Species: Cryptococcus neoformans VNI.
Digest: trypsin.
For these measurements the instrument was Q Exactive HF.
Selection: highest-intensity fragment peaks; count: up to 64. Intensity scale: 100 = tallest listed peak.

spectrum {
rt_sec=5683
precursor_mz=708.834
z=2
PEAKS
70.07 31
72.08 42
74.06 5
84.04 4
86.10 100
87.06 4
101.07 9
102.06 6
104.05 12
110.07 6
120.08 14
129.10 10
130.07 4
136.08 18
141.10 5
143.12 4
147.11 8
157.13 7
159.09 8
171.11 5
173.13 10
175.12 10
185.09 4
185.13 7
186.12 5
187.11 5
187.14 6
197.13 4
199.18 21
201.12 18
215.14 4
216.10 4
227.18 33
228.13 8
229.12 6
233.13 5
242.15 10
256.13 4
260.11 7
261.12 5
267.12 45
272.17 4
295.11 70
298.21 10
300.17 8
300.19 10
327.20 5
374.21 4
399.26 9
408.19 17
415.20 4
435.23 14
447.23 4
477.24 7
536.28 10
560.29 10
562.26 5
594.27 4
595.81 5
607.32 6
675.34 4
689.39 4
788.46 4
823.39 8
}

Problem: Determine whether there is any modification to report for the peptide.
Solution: No modification to report.

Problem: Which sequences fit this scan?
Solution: MYIWDTATPYR
Posterior probability: 99%

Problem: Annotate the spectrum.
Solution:
| m/z | ion |
|---|---|
| 70.07 | Imm-P |
| 74.06 | Imm-T |
| 86.10 | Imm-L/I |
| 104.05 | Imm-M |
| 136.08 | Imm-Y |
| 159.09 | Imm-W |
| 175.12 | y1 |
| 233.13 | PY-CO internal |
| 261.12 | PY internal |
| 267.12 | a2 |
| 272.17 | IW-CO internal |
| 295.11 | b2 |
| 300.17 | IW internal |
| 408.19 | b3 |
| 415.20 | IWD internal |
| 435.23 | y3 |
| 536.28 | y4 |
| 594.27 | b4 |
| 607.32 | y5 |
| 823.39 | y7 |

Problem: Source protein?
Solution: Extracellular metalloproteinase (CNAG_04735, J9VXZ9), residues 565 to 575.